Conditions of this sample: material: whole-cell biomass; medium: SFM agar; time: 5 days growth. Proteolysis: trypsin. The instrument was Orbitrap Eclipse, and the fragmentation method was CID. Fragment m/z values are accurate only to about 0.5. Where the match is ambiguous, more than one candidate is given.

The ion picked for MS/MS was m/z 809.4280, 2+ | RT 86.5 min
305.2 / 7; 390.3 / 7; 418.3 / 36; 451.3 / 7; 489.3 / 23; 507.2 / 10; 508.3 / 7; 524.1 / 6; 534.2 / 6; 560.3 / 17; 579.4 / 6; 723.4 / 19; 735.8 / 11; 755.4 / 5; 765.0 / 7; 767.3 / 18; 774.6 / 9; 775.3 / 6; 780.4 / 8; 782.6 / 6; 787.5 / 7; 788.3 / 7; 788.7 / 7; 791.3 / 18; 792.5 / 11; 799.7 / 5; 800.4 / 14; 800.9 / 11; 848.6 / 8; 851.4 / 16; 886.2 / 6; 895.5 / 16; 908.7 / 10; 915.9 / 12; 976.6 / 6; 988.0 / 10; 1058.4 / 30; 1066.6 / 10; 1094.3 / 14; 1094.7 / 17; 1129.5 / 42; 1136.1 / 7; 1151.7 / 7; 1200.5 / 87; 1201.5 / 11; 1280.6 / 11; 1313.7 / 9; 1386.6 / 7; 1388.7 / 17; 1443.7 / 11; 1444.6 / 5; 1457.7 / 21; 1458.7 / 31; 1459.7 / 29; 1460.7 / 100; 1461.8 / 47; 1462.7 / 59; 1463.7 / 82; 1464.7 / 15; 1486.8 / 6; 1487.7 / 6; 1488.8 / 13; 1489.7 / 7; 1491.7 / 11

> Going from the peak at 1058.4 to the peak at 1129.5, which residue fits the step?
A gap of 71.1 fits alanine (A), residue mass 71.0.

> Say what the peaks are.
1200.5 is y9 | 1129.5 is y8 | 418.3 is b1 | 1058.4 is y7 | 489.3 is b2 | 723.4 is b4 | 767.3 is y5 | 1094.7 is b7 | 560.3 is b3 | 895.5 is y6 | 851.4 is b5 | 800.4 is parent-18^2 | 1201.5 is y9 iso1 | 1280.6 is b8 | 1443.7 is b9 | 1066.6 is a7 | 507.2 is y3-17 | 390.3 is a1 | 524.1 is y3 | 1444.6 is b9 iso1

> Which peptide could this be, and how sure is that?
1. [TMTpro]-LAAYQGWWYR [0.99]